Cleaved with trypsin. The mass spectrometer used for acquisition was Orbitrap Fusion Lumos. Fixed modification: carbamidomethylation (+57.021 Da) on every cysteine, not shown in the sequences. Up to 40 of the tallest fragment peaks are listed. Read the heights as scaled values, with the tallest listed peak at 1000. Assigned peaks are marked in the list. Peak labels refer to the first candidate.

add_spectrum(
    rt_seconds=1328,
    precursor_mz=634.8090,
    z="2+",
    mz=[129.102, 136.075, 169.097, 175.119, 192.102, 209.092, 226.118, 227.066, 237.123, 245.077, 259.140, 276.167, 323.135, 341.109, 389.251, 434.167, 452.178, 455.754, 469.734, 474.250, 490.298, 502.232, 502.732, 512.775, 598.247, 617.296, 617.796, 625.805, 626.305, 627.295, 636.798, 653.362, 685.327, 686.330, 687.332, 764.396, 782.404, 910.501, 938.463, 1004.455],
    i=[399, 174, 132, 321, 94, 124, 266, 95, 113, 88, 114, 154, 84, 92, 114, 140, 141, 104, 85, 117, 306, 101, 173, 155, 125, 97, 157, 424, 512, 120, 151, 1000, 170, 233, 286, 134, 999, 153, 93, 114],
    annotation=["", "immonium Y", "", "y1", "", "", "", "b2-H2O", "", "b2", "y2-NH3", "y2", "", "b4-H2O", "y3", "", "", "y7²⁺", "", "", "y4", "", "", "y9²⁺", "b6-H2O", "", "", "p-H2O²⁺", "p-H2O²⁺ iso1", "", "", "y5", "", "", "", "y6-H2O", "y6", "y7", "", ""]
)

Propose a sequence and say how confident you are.
DEGGKEYTITR - 0.98

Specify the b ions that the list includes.
b2.

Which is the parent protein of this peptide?
Uncharacterized protein (CTI16_00210, A0AAJ3V9A7), residues 175 to 185.

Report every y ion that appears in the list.
y1, y2, y3, y4, y5, y6, y7 and y9.